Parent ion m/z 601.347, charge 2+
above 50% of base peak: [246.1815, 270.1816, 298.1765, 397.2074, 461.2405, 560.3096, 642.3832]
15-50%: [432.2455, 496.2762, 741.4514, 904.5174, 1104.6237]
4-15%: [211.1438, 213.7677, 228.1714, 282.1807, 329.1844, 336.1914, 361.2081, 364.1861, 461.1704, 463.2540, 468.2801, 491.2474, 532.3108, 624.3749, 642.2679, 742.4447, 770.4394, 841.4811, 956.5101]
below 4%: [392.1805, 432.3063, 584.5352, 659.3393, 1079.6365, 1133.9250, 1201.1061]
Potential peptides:
* PK(lac)YVPLADVK (prob. 90%)
Mods: lactylation on K2 | Formula: C57H92N12O16 | Intensity explained: 91% | Protein match: Lamina-associated polypeptide 2, isoforms beta/gamma (TMPO, P42167) | Organism: Homo sapiens | Precursor neutral mass: 1200.679 Da | Peptide ends: one end was not made by the enzyme
What each peak is:
  246.1815 y2
  361.2081 y3
  432.2455 y4
  642.3832 y6
  741.4514 y7
  904.5174 y8
  1104.6237 y9
  298.1765 b2
  461.2405 b3
  560.3096 b4
  329.1844 b5(2+)
  770.4394 b6
  841.4811 b7
  956.5101 b8
  228.1714 y2-H2O
  624.3749 y6-H2O
  270.1816 a2
  532.3108 a4
  211.1438 internal-PL
  282.1807 internal-PLA
  336.1914 internal-K(lac)Y-CO
  364.1861 internal-K(lac)Y
  397.2074 internal-PLAD
  463.2540 internal-K(lac)YV
  496.2762 internal-PLADV

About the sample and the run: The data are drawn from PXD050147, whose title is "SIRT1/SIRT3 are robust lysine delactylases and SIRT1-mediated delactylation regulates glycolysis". Origin (species): Homo sapiens. Sample details: strain: HepG2; material: cells; health: hepatoblastoma; genotype: wild type; extract: lysine lactylation peptide enrichment (pan anti-Kla). The digestion used trypsin. Acquired on Q Exactive HF with HCD.